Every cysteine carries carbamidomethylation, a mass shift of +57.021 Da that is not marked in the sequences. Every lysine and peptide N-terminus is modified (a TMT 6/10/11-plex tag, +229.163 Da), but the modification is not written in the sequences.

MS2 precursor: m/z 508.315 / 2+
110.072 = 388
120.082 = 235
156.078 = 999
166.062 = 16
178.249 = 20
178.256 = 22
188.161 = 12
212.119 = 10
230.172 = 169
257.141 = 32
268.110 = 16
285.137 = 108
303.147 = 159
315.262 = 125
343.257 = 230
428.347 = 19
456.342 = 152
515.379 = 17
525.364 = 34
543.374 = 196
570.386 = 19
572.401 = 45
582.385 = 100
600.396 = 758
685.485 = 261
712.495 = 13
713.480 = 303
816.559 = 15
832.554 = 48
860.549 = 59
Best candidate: ILSGIFH
Confidence in the match: 99%
Modified residues: only the fixed ones | Elemental formula: C46[13C]4H79N10[15N]O11 | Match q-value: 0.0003 | Protein's organism: Desulfitobacterium hafniense | Specificity: one end was not made by the enzyme | Order not shown by the fragments: none
Peak assignments: 110.072 (imm H), 120.082 (imm F), 156.078 (y1), 230.172 (whole tag), 285.137 (y2-H2O), 303.147 (y2), 315.262 (a1), 343.257 (b1), 428.347 (a2), 456.342 (b2), 515.379 (a3), 525.364 (b3-H2O), 543.374 (b3), 572.401 (a4), 582.385 (b4-H2O), 600.396 (b4), 685.485 (a5), 713.480 (b5), 832.554 (a6), 860.549 (b6)

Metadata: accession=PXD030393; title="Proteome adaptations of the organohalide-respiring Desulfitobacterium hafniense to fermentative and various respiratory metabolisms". The sample originates from Desulfitobacterium hafniense DCB-2. The sample: strain: DCB-2; material: cells; extract: OFF-Gel peptide fraction; fraction: 10. The protein sample was treated with trypsin for digestion. Recorded with HCD fragmentation (instrument: Orbitrap Fusion Lumos).